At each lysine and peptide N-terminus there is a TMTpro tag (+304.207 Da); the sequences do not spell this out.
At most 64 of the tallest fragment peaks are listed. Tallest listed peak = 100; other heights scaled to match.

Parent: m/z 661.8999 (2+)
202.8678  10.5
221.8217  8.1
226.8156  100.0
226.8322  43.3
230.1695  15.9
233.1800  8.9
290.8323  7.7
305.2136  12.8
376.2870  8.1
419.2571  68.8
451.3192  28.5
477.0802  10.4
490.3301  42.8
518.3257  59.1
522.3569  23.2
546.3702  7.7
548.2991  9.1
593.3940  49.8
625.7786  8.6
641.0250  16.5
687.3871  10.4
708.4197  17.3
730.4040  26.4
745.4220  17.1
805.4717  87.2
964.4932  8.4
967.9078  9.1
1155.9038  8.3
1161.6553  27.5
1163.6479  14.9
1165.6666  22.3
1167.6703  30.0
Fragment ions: y1 = 451.3192; y2 = 522.3569; y3 = 593.3940; y4 = 708.4197; y5 = 805.4717; b1 = 419.2571; b2 = 518.3257; b4 = 730.4040; a2 = 490.3301; tag ion = 305.2136
Possible sequences:
* NVPN[+0.9840]AAK (confidence 99%)
Formula: C46[13C]14H101N11[15N]4O17
Mass error: +0.1 ppm
Explained intensity: 51%
Backbone bonds with an ion: 6 of 6
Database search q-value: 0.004
Organism: Bdellovibrio bacteriovorus

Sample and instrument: Proteins were digested with trypsin. Run on Orbitrap Fusion Lumos.